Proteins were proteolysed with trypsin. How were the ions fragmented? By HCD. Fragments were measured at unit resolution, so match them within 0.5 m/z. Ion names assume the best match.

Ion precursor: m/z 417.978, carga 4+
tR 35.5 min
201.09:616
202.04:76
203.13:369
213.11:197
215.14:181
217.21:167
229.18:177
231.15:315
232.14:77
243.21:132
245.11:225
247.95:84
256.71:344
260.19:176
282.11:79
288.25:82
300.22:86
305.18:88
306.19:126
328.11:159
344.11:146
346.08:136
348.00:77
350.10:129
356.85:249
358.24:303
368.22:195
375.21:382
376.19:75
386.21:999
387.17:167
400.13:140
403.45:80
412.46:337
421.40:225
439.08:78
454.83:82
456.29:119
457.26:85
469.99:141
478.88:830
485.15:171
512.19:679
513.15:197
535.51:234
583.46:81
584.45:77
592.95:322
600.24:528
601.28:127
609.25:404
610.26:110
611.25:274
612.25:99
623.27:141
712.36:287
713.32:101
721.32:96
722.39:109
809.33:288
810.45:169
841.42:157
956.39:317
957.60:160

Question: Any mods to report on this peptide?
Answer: No modification to report.

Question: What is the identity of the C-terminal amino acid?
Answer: Arginine (R).

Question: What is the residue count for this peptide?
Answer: The peptide is 15 residues long.

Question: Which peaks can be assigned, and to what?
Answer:
386.21,b4
478.88,y8(2+)
512.19,y4
600.24,b6
375.21,y3
256.71,y4(2+)
592.95,y10(2+)
956.39,y8
712.36,y6
611.25,y5
535.51,y9(2+)
245.11,a3
421.40,y7(2+)
513.15,y4+i
485.15,b5
387.17,b4+i
841.42,y7
243.21,b5(2+)
601.28,b6+i
306.19,y5(2+)
612.25,y5+i
288.25,y2
376.19,y3+i

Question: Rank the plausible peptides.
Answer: KGSIVDIDETVHSIR
How sure: near certain
Lower-ranked matches: none in contention

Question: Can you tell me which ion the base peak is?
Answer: The peak at m/z 386.21 belongs to b4, i.e. the first 4 residues (KGSI), charge 1+.

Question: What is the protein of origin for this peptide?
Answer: Cell division protein FtsA (ftsA, P28264), residues 44 to 58.

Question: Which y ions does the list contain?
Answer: y2, y3, y4, y5, y6, y7, y8, y9 and y10.

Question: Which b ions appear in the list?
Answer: b4, b5 and b6.